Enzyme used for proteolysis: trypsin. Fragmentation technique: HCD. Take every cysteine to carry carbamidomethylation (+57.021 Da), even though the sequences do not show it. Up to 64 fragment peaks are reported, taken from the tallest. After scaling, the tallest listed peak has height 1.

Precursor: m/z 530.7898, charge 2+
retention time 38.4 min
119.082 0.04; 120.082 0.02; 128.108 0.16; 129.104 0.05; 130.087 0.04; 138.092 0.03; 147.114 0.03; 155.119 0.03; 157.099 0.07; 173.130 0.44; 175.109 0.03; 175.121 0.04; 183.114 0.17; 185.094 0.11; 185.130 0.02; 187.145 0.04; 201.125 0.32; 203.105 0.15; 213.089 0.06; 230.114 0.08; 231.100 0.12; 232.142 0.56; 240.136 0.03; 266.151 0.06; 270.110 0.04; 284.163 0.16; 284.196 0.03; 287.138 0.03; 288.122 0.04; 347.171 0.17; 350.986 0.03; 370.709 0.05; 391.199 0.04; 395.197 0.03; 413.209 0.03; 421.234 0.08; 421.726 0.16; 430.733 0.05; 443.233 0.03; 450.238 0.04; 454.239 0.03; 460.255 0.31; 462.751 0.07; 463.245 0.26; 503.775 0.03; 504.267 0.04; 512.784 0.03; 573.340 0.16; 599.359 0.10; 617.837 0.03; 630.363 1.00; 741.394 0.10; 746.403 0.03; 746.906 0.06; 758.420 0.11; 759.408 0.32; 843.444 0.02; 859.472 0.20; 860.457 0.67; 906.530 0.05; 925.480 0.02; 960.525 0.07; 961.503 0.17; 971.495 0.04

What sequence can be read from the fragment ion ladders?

Charge 2+ and m/z 530.7898 put the neutral mass of the precursor at 1059.565 Da.

y series, read from the C-terminus, beginning at water plus a proton (19.018):
y1 175.121: +156.103 = R
y2 232.142: +57.021 = G
y3 347.171: +115.029 = D
y4 460.255: +113.084 = L/I
y5 573.340: +113.085 = L/I
y6 630.363: +57.023 = G
y7 759.408: +129.045 = perhaps E
y8 860.457: +101.049 = T
y9 961.503: +101.046 = T
Spacing between the final y ion and MH+: 99.07 = V

Sequence with mass gaps: VTT[gap 129.045]GLLDGR. L stands for leucine or isoleucine, which have the same mass.

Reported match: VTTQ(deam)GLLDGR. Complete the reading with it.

129.045: Q(deam), 129.043 by calculation
Whole peptide: calculated 1059.556 Da, measured 1059.565.

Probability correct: 99%
Labelled peaks:
y6: 630.36
y8: 860.46
y2: 232.14
a2: 173.13
y7: 759.41
b2: 201.13
y4: 460.26
y9: 961.50
b2-H2O: 183.11
y3: 347.17
y5: 573.34
b3-H2O: 284.16
y8-H2O^2: 421.73
TT internal: 203.11
TQ(deam) internal: 231.10
TT-H2O internal: 185.09
y7-H2O: 741.39
TQ(deam)-H2O internal: 213.09
y8^2: 430.73
y1: 175.12
TQ(deam)G-H2O internal: 270.11
TQ(deam)G internal: 288.12
b4-H2O: 413.21
TT-CO internal: 175.11
y4-NH3: 443.23